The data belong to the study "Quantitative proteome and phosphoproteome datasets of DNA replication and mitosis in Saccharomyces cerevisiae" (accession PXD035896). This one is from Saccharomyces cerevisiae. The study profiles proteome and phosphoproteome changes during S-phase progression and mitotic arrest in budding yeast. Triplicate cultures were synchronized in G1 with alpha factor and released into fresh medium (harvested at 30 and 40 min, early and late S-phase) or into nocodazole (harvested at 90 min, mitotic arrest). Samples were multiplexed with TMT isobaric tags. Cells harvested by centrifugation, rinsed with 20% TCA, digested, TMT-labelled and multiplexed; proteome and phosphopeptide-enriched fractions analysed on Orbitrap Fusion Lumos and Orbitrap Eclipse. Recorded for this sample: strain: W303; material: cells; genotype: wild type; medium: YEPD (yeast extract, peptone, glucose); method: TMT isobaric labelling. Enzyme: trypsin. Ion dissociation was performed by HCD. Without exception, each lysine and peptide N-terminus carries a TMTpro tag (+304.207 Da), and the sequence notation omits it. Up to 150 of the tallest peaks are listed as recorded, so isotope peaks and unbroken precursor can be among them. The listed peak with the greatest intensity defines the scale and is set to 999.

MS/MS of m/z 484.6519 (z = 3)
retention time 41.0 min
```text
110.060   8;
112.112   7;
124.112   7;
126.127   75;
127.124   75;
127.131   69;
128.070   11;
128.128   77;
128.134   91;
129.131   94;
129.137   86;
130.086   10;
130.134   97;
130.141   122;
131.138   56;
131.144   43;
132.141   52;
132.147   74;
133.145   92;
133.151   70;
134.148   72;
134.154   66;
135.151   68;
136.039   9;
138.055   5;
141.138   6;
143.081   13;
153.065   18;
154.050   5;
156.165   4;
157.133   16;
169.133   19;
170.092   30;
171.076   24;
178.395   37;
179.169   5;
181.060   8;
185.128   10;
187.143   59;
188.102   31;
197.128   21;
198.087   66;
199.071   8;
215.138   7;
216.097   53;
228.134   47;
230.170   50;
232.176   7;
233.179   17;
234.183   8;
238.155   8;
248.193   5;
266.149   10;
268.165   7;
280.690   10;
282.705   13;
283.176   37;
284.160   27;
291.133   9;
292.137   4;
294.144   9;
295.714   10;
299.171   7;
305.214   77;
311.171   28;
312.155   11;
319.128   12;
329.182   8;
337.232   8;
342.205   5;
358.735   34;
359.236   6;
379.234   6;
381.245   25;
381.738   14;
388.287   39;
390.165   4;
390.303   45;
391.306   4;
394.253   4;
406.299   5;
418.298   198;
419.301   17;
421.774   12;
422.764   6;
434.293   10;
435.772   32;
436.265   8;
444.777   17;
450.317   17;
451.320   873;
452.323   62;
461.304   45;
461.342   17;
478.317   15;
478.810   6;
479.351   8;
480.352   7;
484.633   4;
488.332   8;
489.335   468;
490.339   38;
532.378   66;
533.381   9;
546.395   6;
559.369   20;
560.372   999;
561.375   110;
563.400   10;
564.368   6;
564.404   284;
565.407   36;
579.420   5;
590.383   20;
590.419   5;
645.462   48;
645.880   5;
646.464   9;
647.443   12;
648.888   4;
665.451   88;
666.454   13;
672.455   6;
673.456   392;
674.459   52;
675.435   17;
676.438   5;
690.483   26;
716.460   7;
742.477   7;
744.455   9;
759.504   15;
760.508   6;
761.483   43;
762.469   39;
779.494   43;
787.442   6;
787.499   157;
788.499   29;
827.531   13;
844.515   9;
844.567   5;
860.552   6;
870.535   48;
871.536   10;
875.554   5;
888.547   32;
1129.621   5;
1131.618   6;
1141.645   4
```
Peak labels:
  451.320 y1
  564.404 y2
  282.705 y2^2+
  665.451 y3
  779.494 y4
  418.298 b1
  489.335 b2
  560.372 b3
  673.456 b4
  787.499 b5
  888.547 b6
  434.293 y1-NH3
  546.395 y2-H2O
  647.443 y3-H2O
  761.483 y4-H2O
  762.469 y4-NH3
  381.245 y4-H2O^2+
  381.738 y4-NH3^2+
  875.554 y5-NH3
  870.535 b6-H2O
  390.303 a1
  461.342 a2
  532.378 a3
  645.462 a4
  759.504 a5
  860.552 a6
  143.081 internal AA
  157.133 internal AL-CO
  185.128 internal AL
  187.143 internal TL-CO
  188.102 internal NT-CO
  197.128 internal TL-H2O
  198.087 internal NT-H2O
  215.138 internal TL
  216.097 internal NT
  228.134 internal LN
  299.171 internal ALN
  311.171 internal LNT-H2O
  329.182 internal LNT
  305.214 whole tag
  126.127 tag reporter
  127.124 tag reporter
  127.131 tag reporter
  128.128 tag reporter
  128.134 tag reporter
  129.131 tag reporter
  129.137 tag reporter
  130.134 tag reporter
  130.141 tag reporter
  131.138 tag reporter
  131.144 tag reporter
  132.141 tag reporter
  132.147 tag reporter
  133.145 tag reporter
  133.151 tag reporter
  134.148 tag reporter
  134.154 tag reporter
  135.151 tag reporter
  391.306 a1 iso1
  419.301 b1 iso1
  452.323 y1 iso1
  490.339 b2 iso1
  533.381 a3 iso1
  561.375 b3 iso1
  565.407 y2 iso1
  646.464 a4 iso1
  666.454 y3 iso1
  674.459 b4 iso1
  760.508 a5 iso1
  788.499 b5 iso1
  871.536 b6-H2O iso1
Rank 1: LAALNTLK
Match probability: 0.99
Modifications: only the fixed ones; Molecular formula: C54[13C]14H120N12[15N]4O17; Precursor error: -2.0 ppm; Matched intensity: 87%; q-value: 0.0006; Protein's organism: Saccharomyces cerevisiae; Measured neutral mass: 1450.934 Da; Order taken from the database: none